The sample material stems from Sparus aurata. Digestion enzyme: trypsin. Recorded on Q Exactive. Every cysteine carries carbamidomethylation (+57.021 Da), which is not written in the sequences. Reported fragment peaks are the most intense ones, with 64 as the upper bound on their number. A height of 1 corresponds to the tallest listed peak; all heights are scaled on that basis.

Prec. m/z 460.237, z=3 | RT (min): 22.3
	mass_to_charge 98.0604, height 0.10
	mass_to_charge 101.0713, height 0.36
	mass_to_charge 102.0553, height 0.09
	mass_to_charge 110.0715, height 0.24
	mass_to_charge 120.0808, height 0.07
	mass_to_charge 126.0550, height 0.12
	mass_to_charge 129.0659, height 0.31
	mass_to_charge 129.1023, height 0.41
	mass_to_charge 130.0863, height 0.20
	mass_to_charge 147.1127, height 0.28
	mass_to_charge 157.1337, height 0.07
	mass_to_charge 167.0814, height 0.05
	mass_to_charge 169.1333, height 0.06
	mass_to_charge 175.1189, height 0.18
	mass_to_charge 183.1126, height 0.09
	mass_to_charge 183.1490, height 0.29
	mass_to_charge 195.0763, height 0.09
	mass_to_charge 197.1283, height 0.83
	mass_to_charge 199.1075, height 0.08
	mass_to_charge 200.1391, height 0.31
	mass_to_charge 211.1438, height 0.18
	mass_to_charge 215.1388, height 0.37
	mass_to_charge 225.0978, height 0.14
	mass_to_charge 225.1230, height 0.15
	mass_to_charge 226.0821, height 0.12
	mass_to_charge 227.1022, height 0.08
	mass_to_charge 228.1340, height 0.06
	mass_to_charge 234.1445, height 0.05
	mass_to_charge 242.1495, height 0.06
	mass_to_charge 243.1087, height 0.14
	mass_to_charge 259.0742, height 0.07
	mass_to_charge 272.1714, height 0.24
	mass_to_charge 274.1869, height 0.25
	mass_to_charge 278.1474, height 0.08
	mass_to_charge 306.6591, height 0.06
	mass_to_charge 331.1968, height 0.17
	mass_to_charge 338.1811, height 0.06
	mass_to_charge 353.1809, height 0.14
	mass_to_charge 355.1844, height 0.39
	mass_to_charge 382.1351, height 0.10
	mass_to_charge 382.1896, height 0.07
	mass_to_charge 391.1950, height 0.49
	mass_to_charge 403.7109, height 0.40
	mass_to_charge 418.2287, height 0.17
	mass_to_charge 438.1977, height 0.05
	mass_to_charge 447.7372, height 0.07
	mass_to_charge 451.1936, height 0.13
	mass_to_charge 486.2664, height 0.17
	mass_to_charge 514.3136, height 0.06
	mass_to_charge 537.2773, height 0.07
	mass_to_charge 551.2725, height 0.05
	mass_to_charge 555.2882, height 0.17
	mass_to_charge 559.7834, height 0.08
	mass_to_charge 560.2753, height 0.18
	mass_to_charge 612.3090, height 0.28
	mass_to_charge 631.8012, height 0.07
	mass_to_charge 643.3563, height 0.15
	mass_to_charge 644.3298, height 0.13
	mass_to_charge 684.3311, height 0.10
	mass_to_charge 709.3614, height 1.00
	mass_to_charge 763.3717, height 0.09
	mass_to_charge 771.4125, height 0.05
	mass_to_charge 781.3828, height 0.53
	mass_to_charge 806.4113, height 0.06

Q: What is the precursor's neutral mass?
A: The neutral mass is 1377.689 Da, from (m/z − 1.00728) × 3.

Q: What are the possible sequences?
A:
1. EIQNLPEHSPSK, probability 99%

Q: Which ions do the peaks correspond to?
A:
101.0713 imm Q
102.0553 a(1)+
110.0715 imm H
129.1023 y(1)-H2O+
130.0863 y(1)-NH3+
147.1127 y(1)+
215.1388 a(2)+
225.1230 b(2)-H2O+
234.1445 y(2)+
278.1474 y(5)++
331.1968 y(3)+
353.1809 b(3)-H2O+
382.1896 y(7)-H2O++
391.1950 y(7)++
418.2287 y(4)+
447.7372 y(8)++
451.1936 internal-PEHS
537.2773 y(5)-H2O+
555.2882 y(5)+
559.7834 y(10)-H2O++
560.2753 y(10)-NH3++
684.3311 y(6)+
763.3717 y(7)-H2O+
781.3828 y(7)+

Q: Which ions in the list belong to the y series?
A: y1, y2, y3, y4, y5, y6, y7 and y8.

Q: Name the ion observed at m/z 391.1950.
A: The ion y(7)++ gives the peak at m/z 391.1950; it corresponds to the last 7 residues (PEHSPSK), charge 2+.

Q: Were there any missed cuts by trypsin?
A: No missed sites.